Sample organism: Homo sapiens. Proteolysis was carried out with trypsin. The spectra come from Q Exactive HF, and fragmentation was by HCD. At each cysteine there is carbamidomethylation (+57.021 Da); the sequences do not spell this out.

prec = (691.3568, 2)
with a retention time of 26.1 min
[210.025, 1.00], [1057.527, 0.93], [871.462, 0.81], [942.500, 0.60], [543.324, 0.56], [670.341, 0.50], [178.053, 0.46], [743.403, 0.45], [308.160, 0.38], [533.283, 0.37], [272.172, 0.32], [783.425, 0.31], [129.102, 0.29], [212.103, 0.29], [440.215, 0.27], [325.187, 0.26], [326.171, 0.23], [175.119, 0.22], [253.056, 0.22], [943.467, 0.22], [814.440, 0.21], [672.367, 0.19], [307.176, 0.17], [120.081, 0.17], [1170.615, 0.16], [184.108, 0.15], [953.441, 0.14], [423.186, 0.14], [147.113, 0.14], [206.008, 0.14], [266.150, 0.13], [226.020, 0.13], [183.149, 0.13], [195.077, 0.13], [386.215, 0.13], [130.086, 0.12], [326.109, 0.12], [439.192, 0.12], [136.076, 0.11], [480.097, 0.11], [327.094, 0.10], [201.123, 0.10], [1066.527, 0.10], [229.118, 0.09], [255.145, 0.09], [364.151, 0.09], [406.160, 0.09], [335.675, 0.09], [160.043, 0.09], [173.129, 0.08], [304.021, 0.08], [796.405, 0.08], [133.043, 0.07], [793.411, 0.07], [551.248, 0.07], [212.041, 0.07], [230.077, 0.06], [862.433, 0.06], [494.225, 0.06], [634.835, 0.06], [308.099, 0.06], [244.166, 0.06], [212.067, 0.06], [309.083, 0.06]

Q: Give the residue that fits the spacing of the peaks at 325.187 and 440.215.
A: The gap equals 115.028 and corresponds to aspartate (D), which has a residue mass of 115.027.

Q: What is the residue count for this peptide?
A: Residue count: 14.

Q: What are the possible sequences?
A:
  NPLDAGAAEPIASR: 99%

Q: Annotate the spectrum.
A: 1057.527 y11, 871.462 y9, 942.500 y10, 543.324 y5, 743.403 y7, 308.160 b3-NH3, 212.103 b2, 440.215 b4, 325.187 b3, 326.171 PLD internal, 175.119 y1, 814.440 y8, 672.367 y6, 307.176 b3-H2O, 1170.615 y12, 184.108 a2, 423.186 b4-NH3, 195.077 b2-NH3, 201.123 LD-CO internal, 229.118 LD internal, 551.248 b6-NH3, 494.225 b5-NH3